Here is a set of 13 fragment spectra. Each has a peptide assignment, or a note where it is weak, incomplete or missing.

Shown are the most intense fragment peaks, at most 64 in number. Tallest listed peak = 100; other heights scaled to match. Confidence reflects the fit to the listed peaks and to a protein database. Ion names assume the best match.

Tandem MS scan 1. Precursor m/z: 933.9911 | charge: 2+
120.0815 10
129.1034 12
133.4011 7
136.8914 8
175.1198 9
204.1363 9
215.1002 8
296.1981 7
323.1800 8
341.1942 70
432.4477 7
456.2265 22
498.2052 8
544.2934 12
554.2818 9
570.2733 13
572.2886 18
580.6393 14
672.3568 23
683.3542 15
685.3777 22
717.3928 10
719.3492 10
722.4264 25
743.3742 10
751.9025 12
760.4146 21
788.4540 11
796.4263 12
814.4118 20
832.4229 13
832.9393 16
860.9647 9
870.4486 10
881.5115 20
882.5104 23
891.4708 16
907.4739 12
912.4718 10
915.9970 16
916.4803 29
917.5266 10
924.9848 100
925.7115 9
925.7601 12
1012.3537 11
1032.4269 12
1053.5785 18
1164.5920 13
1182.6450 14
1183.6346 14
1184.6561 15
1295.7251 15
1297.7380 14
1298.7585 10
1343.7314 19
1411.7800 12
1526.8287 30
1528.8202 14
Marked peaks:
204.14  y2 +GK
341.19  y3 +H
456.23  y4 +N[+0.9840]
570.27  y5 +N
683.35  y6 +L
796.43  y7 +I
1053.58  y9 +KE
1182.65  y10 +E
1295.73  y11 +I
760.41  y13++ +SH
572.29  b5
685.38  b6 +I
814.41  b7 +E
1184.66  b10 +KEI
1297.74  b11 +L
1411.78  b12 +N
1526.83  b13 +N[+0.9840]
832.42  b14++ +H
129.10  y1-H2O
907.47  y8-H2O
1164.59  y10-H2O
751.90  y13-NH3++
554.28  b5-H2O
544.29  a5
924.98  prec-H2O++
120.08  Imm-F
Call: LSFSHIEKEILNN[+0.9840]HGK (prob. 0.98)
Mods: deamidation on N13
Molecular formula: C83H131N23O26
Precursor mass error: +2.2 ppm
Matched intensity: 56%
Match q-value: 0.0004

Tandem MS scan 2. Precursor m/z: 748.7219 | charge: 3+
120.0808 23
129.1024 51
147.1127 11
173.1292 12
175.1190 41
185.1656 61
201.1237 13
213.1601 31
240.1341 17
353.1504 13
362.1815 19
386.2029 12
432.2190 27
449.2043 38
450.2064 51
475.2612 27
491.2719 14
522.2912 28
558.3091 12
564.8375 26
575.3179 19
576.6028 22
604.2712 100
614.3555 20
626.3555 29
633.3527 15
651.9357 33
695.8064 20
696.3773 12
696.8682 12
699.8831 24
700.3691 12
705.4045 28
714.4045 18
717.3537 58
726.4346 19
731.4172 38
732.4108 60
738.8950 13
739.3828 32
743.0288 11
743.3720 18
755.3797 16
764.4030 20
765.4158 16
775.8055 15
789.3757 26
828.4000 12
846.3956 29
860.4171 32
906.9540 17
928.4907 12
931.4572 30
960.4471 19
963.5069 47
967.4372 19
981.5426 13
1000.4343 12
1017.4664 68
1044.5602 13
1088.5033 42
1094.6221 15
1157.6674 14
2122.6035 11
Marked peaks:
175.12  y1 +R
432.22  y4 +EGA
604.27  y6 +GD
717.35  y7 +L
846.40  y8 +E
960.45  y9 +N
1017.47  y10 +G
1088.50  y11 +A
386.20  b3 +[+57.0215]-AKE
714.40  b6 +SLK
522.29  b9++ +ELS
614.36  b11++ +LA
699.88  b13++ +GN
764.40  b14++ +E
906.95  b17++ +LGD
828.40  y8-H2O
1000.43  y10-NH3
240.13  b2-NH3
120.08  b2-H2O++
Call: [+57.0215]-AKESLKELSLAGNELGDEGAR (prob. 0.45); else AK[+57.0215]ESLKELSLAGNELGDEGAR (prob. 0.30)
The fragments leave the site open.

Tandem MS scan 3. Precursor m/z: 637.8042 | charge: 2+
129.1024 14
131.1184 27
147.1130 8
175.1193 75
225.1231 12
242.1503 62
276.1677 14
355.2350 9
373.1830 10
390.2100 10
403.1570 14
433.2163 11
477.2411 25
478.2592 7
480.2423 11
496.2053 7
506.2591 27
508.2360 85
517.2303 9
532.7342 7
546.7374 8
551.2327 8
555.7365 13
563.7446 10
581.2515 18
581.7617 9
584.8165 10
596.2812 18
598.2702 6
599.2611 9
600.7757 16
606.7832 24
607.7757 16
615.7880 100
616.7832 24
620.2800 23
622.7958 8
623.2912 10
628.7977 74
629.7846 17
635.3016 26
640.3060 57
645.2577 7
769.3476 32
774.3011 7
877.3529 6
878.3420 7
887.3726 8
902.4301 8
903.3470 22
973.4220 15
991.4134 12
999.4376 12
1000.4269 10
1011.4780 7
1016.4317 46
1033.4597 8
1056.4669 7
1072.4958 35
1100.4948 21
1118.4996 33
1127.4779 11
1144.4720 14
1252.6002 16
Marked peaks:
175.12  y1 +R
276.17  y2 +T
390.21  y3 +N
477.24  y4 +S
640.31  y5 +Y
769.35  y6 +E
1033.46  y8 +LE[+21.9819]
517.23  y8++
242.15  b2 +IQ
355.24  b3 +L
506.26  b4 +E[+21.9819]
635.30  b5 +E
999.44  b8 +YSN
1100.49  b9 +T
373.18  y3-NH3
903.35  y7-NH3
1016.43  y8-NH3
225.12  b2-NH3
1072.50  a9
628.80  prec-H2O++
Call: IQLEEYSNTR and a sodium ion in place of a proton (+21.982 Da), position not fixed by the fragments (prob. 0.90)

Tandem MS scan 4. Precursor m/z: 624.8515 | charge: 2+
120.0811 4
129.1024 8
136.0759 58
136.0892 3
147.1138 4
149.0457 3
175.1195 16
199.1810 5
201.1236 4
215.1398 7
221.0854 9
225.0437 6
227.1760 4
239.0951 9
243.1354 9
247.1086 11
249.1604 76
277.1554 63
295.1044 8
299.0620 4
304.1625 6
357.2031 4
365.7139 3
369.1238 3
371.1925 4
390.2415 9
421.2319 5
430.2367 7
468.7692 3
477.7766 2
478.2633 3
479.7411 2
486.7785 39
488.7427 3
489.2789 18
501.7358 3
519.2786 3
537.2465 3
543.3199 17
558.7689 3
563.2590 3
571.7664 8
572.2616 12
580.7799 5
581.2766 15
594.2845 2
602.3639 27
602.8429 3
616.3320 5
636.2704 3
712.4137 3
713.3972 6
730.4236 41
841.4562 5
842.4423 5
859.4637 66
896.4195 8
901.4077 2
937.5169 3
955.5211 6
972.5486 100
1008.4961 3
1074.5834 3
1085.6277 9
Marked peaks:
175.12  y1 +R
304.16  y2 +E
489.28  y3 +K[+57.0215]
602.36  y4 +L
730.42  y5 +Q
365.71  y5++
859.46  y6 +E
430.24  y6++
972.55  y7 +L
486.78  y7++
1085.63  y8 +L
543.32  y8++
277.16  b2 +YL
390.24  b3 +L
519.28  b4 +E
1074.58  b8
712.41  y5-H2O
713.40  y5-NH3
357.20  y5-NH3++
841.46  y6-H2O
842.44  y6-NH3
421.23  y6-H2O++
955.52  y7-NH3
477.78  y7-H2O++
478.26  y7-NH3++
249.16  a2
199.18  int(LL-CO)
215.14  int(LE-CO)
227.18  int(LL)
243.14  int(LE)
371.19  int(LEQ)
136.08  Imm-Y
Call: YLLEQLK[+57.0215]ER (prob. 0.75)

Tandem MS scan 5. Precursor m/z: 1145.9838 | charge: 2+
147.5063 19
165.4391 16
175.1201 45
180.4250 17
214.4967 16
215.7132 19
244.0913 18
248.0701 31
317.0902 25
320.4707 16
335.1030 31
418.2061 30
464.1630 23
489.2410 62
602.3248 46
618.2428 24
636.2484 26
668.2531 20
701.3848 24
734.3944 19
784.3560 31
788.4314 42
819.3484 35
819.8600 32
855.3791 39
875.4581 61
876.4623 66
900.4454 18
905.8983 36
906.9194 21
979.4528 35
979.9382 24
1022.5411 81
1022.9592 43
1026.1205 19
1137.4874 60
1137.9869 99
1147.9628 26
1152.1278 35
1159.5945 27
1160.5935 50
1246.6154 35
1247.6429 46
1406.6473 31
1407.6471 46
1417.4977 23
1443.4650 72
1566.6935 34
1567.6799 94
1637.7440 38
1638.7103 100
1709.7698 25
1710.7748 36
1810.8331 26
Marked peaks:
175.12  y1 +R
418.21  y3 +QN[+0.9840]
489.24  y4 +A
602.32  y5 +L
701.38  y6 +V
788.43  y7 +S
875.46  y8 +S
1022.54  y9 +F
1159.59  y10 +H
1246.62  y11 +S
1406.65  y12 +C[+57.0215]
1566.69  y13 +C[+57.0215]
1637.74  y14 +A
819.35  y14++
248.07  b2 +SC[+57.0215]
335.10  b3 +S
317.09  b3-H2O
464.16  b4-H2O
636.25  b6-H2O
1137.49  prec-NH3++
876.46  y8 13C
1137.99  prec-NH3++ 13C
1407.65  y12 13C
Call: SC[+57.0215]SFTAAC[+57.0215]C[+57.0215]SHFSSVLAQN[+0.9840]R (prob. 0.75); else SC[+57.0215]SFTAAC[+57.0215]C[+57.0215]SHFSSVLAQ[+0.9840]NR (prob. 0.25)
The fragments leave the site open.

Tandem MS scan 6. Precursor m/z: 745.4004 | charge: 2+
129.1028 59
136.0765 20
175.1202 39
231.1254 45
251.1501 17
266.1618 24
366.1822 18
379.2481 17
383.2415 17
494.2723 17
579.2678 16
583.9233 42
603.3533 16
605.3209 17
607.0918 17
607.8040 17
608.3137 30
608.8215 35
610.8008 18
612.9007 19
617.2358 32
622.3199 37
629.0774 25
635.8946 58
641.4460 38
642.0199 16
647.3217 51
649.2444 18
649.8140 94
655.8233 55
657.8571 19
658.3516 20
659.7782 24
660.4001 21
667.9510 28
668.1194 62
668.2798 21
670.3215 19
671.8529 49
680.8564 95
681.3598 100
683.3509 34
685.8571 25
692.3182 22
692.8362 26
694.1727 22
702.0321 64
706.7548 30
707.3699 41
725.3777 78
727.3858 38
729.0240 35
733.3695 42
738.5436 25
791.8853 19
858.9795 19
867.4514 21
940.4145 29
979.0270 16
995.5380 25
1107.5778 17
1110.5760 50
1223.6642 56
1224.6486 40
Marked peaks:
383.24  y3 +HVK
867.45  y7
995.54  y8 +K
1110.58  y9 +D
1223.66  y10 +L
680.86  y11++ +H
266.16  b2 +KH
379.25  b3 +L
494.27  b4 +D
622.32  b10++
671.85  b11++ +V
129.10  y1-H2O
136.08  Imm-Y
681.36  y11++ 13C
Call: KHLDKFSSYHVK picked at isotope +1 (prob. 0.99)
Mods: none
Molecular formula: C69H105N19O18
Matched intensity: 27%
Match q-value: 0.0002

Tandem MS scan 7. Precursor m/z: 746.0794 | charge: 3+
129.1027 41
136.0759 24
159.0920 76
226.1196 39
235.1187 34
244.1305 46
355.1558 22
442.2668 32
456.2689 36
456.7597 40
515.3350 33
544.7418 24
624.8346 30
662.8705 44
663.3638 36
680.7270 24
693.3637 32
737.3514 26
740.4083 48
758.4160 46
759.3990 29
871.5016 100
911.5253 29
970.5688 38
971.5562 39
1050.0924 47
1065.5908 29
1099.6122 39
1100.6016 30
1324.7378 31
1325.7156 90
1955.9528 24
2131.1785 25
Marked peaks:
515.34  y4
758.42  y6 +NE
871.50  y7 +L
970.57  y8 +V
1099.61  y9 +E
1325.72  y11 +PQ[+0.9840]
663.36  y11++
1050.09  y18++
235.12  b2 +HP
911.53  b8
456.27  b8++
624.83  b11-H2O++
740.41  prec-NH3+++
Call: HPIKHQGLPQ[+0.9840]EVLNENLLR (prob. 0.40)

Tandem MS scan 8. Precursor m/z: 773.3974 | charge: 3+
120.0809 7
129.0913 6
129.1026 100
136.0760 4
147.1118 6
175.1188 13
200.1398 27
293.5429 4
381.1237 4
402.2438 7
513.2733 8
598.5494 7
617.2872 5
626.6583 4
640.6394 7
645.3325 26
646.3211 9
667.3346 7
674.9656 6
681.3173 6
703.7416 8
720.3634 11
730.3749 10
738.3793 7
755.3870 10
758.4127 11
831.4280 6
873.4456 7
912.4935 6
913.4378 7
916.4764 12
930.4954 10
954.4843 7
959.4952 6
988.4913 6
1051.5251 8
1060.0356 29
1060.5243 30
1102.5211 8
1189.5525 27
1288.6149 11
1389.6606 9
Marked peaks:
175.12  y1 +R
402.24  y4 +AGV
645.33  y6 +NE
758.41  y7 +I
873.45  y8 +D
1102.52  y10 +NN[+0.9840]
1189.55  y11 +S
1288.61  y12 +V
1389.66  y13 +T
1060.04  y19++
200.14  b2 +AK
513.27  y5-H2O
912.49  b8-NH3
730.37  int(PDFKEL)
120.08  Imm-F
Call: AKPDFKELTVSNN[+0.9840]DINEAGVR (prob. 0.60); else AKPDFKELTVSN[+0.9840]NDINEAGVR (prob. 0.40)
The fragments leave the site open.

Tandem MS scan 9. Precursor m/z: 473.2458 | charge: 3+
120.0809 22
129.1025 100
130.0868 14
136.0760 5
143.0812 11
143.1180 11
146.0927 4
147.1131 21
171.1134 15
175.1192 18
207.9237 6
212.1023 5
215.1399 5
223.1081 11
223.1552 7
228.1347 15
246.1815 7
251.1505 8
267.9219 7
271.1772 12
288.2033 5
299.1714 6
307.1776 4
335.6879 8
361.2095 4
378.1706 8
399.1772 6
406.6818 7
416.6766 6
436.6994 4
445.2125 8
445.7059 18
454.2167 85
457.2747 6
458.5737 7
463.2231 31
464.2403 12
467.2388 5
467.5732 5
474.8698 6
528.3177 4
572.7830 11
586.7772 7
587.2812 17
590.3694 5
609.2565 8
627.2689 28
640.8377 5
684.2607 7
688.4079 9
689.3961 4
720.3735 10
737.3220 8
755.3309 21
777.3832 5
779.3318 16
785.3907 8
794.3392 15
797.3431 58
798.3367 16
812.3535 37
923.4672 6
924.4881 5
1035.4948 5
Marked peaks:
147.11  y1 +K
246.18  y2 +V
720.37  y6
640.84  y10++
251.15  b2 +HL
785.39  b6
1035.49  b8 +SY
586.78  b9++ +H
129.10  y1-H2O
130.09  y1-NH3
223.16  a2
467.24  prec-H2O+++
467.57  prec-NH3+++
120.08  Imm-F
136.08  Imm-Y
Call: HLDK[+57.0215]FSSYHVK (prob. 0.55); else HLD[+57.0215]KFSSYHVK (prob. 0.10); else HLDKFSSYH[+57.0215]VK (prob. 0.10)
The fragments leave the site open.

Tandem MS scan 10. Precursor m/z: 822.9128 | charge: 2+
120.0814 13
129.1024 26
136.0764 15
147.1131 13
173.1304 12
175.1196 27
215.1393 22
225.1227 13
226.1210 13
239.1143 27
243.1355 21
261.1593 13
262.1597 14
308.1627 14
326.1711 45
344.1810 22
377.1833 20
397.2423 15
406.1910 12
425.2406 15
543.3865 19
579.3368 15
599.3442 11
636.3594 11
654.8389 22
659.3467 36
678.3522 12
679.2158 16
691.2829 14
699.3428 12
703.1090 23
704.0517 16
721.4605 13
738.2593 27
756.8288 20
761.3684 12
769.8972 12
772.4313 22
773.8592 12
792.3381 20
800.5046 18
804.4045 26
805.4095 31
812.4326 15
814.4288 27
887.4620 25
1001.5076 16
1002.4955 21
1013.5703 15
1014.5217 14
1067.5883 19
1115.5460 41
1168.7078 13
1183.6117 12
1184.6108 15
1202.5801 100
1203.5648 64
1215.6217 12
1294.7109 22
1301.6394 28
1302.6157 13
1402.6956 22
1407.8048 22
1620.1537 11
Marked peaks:
175.12  y1 +R
659.35  y6
772.43  y7 +I
887.46  y8 +D
1001.51  y9 +N
1115.55  y10 +N
1202.58  y11 +S
1301.64  y12 +V
1402.70  y13 +T
243.14  b2 +EL
344.18  b3 +T
225.12  b2-H2O
326.17  b3-H2O
425.24  b4-H2O
215.14  a2
Call: ELTVSNNDINE[+14.0157]AGVR (prob. 0.85)
Mods: methylation on E11
Molecular formula: C67H113N21O27
Precursor mass error: -0.3 ppm
Matched intensity: 35%
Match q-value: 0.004

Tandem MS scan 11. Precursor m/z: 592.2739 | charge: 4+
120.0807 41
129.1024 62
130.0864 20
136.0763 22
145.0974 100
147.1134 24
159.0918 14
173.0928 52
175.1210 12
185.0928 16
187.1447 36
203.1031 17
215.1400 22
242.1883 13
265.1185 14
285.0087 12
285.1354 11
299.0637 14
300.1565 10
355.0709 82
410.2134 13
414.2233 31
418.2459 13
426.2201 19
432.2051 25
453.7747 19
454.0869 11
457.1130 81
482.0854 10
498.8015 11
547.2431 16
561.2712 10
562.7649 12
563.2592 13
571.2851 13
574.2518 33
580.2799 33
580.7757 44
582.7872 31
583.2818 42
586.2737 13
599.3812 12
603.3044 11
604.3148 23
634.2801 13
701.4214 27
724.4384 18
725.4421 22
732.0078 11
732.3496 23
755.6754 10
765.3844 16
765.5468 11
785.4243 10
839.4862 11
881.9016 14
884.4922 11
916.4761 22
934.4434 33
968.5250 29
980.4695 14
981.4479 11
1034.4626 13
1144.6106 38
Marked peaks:
147.11  y1 +K
418.25  y3 +DR
604.31  y4 +W
410.21  y6++ +SQ
934.44  y7 +D
580.28  y9++ +PQ
173.09  b2 +TA
432.21  b7++
129.10  y1-H2O
130.09  y1-NH3
571.29  y9-H2O++
586.27  b5-H2O
145.10  a2
120.08  Imm-F
159.09  Imm-W
Call: TAFFHVC[+57.0215]TQNPQDSQWDRK picked at isotope +1 (prob. 0.35); else TAFFHVC[+57.0215]TQ[+0.9840]NPQDSQWDRK (prob. 0.20); else TAFFHVC[+57.0215]TQNPQ[+0.9840]DSQWDRK (prob. 0.20); else TAFFHVC[+57.0215]TQN[+0.9840]PQDSQWDRK (prob. 0.10)

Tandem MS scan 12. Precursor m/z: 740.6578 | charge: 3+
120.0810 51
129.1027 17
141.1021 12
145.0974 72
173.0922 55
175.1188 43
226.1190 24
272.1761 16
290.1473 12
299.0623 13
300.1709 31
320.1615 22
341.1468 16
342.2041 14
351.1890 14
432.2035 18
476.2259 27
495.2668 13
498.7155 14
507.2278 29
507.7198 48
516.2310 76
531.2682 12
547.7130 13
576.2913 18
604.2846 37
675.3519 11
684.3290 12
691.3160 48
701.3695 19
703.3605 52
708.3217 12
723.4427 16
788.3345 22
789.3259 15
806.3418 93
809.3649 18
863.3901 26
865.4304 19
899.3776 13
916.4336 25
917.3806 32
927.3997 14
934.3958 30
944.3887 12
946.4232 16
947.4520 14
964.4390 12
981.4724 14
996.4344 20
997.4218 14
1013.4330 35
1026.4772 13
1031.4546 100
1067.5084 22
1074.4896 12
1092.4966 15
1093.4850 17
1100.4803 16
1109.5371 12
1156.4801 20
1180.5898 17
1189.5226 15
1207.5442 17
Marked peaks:
175.12  y1 +R
290.15  y2 +D
476.23  y3 +W
691.32  y5 +SQ
806.34  y6 +D
934.40  y7 +Q
1031.45  y8 +P
516.23  y8++
173.09  b2 +TA
320.16  b3 +F
604.28  b5 +FH
703.36  b6 +V
863.39  b7 +C[+57.0215]
432.20  b7++
964.44  b8 +T
1092.50  b9 +Q
1189.52  b10 +N[-17.0265]
788.33  y6-H2O
789.33  y6-NH3
917.38  y7-NH3
1013.43  y8-H2O
507.23  y8-H2O++
507.72  y8-NH3++
946.42  b8-H2O
1074.49  b9-H2O
145.10  a2
576.29  a5
226.12  int(PQ)
341.15  int(PQD)
531.27  int(FFHV)
120.08  Imm-F
Call: TAFFHVC[+57.0215]TQN[-17.0265]PQDSQWDR (prob. 0.75)

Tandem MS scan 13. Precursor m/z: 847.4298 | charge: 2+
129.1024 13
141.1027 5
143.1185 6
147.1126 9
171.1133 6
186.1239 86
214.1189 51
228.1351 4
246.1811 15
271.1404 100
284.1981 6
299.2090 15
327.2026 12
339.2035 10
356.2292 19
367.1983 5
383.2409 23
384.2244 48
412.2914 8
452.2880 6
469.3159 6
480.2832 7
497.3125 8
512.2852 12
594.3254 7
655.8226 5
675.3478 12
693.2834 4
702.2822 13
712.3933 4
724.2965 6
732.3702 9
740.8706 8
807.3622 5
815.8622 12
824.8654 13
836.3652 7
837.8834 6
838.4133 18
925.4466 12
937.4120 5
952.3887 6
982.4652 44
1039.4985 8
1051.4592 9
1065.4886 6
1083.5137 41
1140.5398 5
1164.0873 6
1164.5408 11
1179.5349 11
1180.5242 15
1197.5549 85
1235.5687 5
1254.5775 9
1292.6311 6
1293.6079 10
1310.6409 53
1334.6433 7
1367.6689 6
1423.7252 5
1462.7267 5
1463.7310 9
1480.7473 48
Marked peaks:
147.11  y1 +K
246.18  y2 +V
383.24  y3 +H
512.29  y4 +E
675.35  y5 +Y
838.41  y6 +Y
925.45  y7 +S
982.47  y8 +G
1083.51  y9 +T
1197.55  y10 +N
1310.64  y11 +L
655.82  y11++
1423.73  y12 +L
1480.75  y13 +G
740.87  y13++
214.12  b2 +[+57.0215]-GV
271.14  b3 +G
384.22  b4 +L
497.31  b5 +L
712.39  b7 +NT
129.10  y1-H2O
1179.53  y10-H2O
1180.52  y10-NH3
1292.63  y11-H2O
1462.73  y13-H2O
1463.73  y13-NH3
732.37  y13-NH3++
594.33  b6-NH3
1293.61  b12-H2O
186.12  a2
356.23  a4
469.32  a5
143.12  int(GL-CO)
171.11  int(GL)
228.14  int(LN)
284.20  int(GLL)
Call: [+57.0215]-GVGLLNTGSYYEHVK (prob. 0.50)

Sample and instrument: The analysed material came from Homo sapiens. Cell lysates immunoprecipitated with S-protein agarose; eluates separated by SDS-PAGE, whole lane cut into 2-mm slices, trypsin-digested, analysed by LC-MS/MS on an Orbitrap Elite; searched with Proteome Discoverer 2.3 against human UniProt. Sample conditions: strain: HEK293A; material: cell lysate immunoprecipitate; extract: S-protein agarose pull-down, SDS-PAGE gel slices, trypsin digest. Proteins were cut into peptides with trypsin. How were the spectra acquired? On LTQ Orbitrap Elite, using HCD.